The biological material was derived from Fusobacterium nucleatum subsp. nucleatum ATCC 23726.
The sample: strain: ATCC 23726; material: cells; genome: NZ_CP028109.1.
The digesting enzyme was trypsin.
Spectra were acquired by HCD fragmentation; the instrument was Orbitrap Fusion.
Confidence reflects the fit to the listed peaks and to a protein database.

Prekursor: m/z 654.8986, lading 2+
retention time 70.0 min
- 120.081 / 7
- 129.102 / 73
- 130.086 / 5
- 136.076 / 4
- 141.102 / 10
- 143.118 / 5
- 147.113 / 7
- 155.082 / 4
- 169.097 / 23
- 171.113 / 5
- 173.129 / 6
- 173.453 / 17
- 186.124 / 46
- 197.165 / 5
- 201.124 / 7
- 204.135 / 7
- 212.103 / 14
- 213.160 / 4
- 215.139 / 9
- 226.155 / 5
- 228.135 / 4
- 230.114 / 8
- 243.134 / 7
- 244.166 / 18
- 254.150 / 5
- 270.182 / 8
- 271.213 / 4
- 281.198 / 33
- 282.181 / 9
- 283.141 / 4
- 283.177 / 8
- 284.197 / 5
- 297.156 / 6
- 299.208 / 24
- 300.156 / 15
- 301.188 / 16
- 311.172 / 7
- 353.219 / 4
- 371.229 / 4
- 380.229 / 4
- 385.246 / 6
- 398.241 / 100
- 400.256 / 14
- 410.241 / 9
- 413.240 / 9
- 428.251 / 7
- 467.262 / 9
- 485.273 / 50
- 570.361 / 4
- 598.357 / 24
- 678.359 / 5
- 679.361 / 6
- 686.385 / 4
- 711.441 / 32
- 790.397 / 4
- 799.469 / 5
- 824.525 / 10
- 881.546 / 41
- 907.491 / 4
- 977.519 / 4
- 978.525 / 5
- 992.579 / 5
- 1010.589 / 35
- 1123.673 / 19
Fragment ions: 129.102 -> y1-18 | 130.086 -> y1-17 | 143.118 -> int. GI-28 | 147.113 -> y1 | 155.082 -> int. PG | 169.097 -> b2-17 | 171.113 -> int. GI | 173.129 -> int. IS-28 | 186.124 -> b2 | 201.124 -> int. IS | 215.139 -> int. LE-28 | 226.155 -> y2-18 | 243.134 -> int. LE | 244.166 -> y2 | 271.213 -> a3 | 281.198 -> b3-18 | 282.181 -> b3-17 | 283.177 -> y3-18 | 284.197 -> int. GII | 299.208 -> b3 | 300.156 -> int. LEG | 301.188 -> y3 | 353.219 -> int. KLE-18 | 371.229 -> int. KLE | 380.229 -> y4-18 | 398.241 -> y4 | 400.256 -> a4 | 410.241 -> b4-18 | 413.240 -> int. LEGI | 428.251 -> b4 | 467.262 -> b5-18 | 485.273 -> b5 | 570.361 -> a6 | 598.357 -> b6 | 711.441 -> b7 | 824.525 -> b8 | 881.546 -> y9 | 992.579 -> y10-18 | 1010.589 -> y10 | 1123.673 -> y11
Interpretation: GKLEGIIISPGPK
Est. probability: 99%
Modified residues: none; Chemical formula: C60H105N15O17; Error: +1.0 ppm; Backbone bonds with an ion: 11 of 12; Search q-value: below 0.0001; Residues whose order the peaks leave open: G1-K2